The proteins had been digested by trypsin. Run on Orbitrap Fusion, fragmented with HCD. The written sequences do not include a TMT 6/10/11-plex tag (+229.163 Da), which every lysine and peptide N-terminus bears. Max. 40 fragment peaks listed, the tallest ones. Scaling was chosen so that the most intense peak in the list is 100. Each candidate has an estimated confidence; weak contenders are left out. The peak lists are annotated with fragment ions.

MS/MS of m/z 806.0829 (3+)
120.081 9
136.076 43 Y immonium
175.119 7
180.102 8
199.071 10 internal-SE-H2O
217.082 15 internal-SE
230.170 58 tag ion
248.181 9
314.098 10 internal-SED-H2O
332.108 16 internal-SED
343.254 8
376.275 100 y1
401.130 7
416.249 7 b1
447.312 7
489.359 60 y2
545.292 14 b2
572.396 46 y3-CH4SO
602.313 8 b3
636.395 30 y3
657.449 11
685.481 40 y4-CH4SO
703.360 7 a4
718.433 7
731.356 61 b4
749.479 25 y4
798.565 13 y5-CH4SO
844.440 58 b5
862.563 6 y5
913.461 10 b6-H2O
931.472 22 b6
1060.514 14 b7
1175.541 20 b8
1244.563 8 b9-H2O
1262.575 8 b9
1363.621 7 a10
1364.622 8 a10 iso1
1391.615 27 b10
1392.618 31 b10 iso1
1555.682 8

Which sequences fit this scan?
  WEGEISEDSEYLLM(+15.99)IK: very high, 99%

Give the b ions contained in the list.
b1, b2, b3, b4, b5, b6, b7, b8, b9 and b10.

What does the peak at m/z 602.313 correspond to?
Peak at m/z 602.313, assigned b3: the first 3 residues (WEG), charge 1+.

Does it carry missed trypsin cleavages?
Zero missed sites.